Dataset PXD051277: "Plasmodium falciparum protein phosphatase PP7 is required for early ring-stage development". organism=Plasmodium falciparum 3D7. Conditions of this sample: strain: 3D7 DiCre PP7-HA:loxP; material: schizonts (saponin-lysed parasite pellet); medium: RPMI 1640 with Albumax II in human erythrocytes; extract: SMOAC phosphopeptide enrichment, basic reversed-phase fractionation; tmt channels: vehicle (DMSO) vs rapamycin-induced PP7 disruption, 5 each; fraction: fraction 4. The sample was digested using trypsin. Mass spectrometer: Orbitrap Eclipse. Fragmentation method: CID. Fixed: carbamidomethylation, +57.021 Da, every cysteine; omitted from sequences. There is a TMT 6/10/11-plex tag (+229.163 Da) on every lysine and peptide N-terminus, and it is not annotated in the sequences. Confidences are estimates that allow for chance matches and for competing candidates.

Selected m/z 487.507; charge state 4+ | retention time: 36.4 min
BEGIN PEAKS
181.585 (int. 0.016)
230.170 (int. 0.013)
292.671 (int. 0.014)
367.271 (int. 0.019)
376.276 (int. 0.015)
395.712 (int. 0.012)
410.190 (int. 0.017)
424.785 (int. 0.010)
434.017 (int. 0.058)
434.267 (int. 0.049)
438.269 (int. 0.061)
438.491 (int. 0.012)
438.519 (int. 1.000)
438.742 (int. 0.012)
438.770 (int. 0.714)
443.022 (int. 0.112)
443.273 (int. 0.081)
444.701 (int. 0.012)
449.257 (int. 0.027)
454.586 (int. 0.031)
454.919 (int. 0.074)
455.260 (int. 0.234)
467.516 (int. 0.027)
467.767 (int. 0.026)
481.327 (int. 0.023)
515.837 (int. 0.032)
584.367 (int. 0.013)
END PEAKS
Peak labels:
| m/z | ion |
|---|---|
| 515.837 | y5-H3PO4++ |
| 481.327 | y4++ |
| 367.271 | y2++ |
| 410.190 | b4++ |
| 376.276 | y1+ |
| 292.671 | b3-H3PO4++ |
| 230.170 | intact tag |
| 584.367 | y6-H3PO4++ |
| 444.701 | b5-H3PO4++ |
| 424.785 | y3++ |
Match: S[Phospho]REHS[Phospho]LDKK - strong
Mods: phosphorylation on S1 and phosphorylation on S5
Formula: C69[13C]12H140N19[15N]3O28P2
Explained intensity: 6%
Bonds covered: 5 of 8
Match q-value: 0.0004
Protein: Allantoicase domain-containing protein (PF3D7_0729100, C0H4Q1)
Species: Plasmodium falciparum
Order taken from the database: S1-H4